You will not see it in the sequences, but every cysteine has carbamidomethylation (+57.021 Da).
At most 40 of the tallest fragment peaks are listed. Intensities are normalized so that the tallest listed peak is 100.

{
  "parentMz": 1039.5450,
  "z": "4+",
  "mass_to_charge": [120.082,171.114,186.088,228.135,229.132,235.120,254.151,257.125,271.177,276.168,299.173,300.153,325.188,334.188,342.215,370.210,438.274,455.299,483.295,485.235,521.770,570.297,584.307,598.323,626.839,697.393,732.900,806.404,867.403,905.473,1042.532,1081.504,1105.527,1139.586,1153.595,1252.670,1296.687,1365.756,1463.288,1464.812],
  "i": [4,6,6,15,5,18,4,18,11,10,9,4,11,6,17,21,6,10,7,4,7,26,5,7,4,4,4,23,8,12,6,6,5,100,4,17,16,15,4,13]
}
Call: LGGAALDVFEQEPHVPEELFGLENVVLLPHVGSGTVETR
Confidence: very likely
Monoisotopic mass: 4154.1324 Da | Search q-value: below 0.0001 | Protein: Glyoxylate/hydroxypyruvate reductase A HPR2 (HPR2, Q9CA90) | Organism: Arabidopsis thaliana | Precursor neutral mass: 4154.151 Da | Stretches of unproven order: L1-G2, F9-E12, P13-V15, P16-V25, G32-E37, T38-R39
Identified fragments:
y2: 276.168
y8: 806.404
y9: 905.473
y10: 1042.532
y10^2: 521.770
y11: 1139.586
y11^2: 570.297
y12: 1252.670
y12^2: 626.839
y13: 1365.756
y14: 1464.812
y24^2: 1296.687
y27^2: 1463.288
y31^3: 1153.595
b2: 171.114
b3: 228.135
b4: 299.173
b5: 370.210
b6: 483.295
b7: 598.323
b8: 697.393
a4: 271.177
a5: 342.215
a6: 455.299
internal-GGA: 186.088
internal-PH: 235.120
internal-GGAA: 257.125
internal-PHV: 334.188
Imm-F: 120.082

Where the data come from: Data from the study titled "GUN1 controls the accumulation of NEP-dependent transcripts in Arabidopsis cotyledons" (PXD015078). The biological material was derived from Arabidopsis thaliana. Recorded for this sample: strain: Col-0; genotype: wild type; material: seedlings (cotyledons); treatment: none (no lincomycin); time: 6 days after sowing; extract: soluble protein fraction. The digesting enzyme was trypsin. Run on Q Exactive.